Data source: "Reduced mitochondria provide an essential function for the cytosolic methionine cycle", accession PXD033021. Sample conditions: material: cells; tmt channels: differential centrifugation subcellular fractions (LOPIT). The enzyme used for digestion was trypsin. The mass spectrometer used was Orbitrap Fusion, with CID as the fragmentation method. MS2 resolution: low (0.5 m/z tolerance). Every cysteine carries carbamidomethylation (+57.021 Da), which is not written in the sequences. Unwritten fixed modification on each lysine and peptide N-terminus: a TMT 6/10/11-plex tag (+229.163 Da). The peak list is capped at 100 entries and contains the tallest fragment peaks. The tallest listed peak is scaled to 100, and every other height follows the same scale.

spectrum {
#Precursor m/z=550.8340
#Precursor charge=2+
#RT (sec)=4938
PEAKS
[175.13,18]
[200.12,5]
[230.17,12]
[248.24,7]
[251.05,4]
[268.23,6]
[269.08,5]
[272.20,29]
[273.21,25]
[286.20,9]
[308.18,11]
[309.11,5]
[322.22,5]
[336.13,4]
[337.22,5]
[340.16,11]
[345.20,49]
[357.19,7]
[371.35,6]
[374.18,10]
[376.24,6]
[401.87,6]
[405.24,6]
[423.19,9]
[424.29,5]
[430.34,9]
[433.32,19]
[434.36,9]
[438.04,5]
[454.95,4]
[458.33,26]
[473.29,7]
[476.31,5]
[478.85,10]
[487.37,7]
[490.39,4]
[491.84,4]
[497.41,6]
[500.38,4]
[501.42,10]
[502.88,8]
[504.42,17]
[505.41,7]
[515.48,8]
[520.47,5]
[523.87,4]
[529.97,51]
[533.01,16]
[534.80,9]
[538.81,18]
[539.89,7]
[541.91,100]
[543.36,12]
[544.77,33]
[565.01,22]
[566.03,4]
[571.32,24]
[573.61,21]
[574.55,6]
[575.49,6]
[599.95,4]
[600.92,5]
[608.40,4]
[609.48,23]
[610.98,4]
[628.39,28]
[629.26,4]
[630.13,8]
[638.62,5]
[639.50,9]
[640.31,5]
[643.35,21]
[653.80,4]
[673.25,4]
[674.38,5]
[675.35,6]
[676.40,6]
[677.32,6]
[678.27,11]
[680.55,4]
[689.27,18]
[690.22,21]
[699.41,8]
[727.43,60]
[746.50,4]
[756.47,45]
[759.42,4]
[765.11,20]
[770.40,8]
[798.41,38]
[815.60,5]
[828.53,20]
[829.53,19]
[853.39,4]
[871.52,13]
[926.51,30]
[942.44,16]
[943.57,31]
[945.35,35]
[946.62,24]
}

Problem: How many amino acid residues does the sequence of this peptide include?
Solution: 8 amino acid residues.

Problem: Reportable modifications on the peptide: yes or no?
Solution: No, there is none to report.

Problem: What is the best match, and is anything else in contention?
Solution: DLLGVAQR [99%]

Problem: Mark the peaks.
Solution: parent-H2O++ 541.91; b5 727.43; b1 345.20; y7 756.47; b6 798.41; b7 926.51; b4 628.39; b2 458.33; b3 571.32; y6 643.35; y1 175.13; a3 543.36; y3 374.18; a2 430.34; a5 699.41; y4 473.29; y3-NH3 357.19; y6++ 322.22; b4 isotope 629.26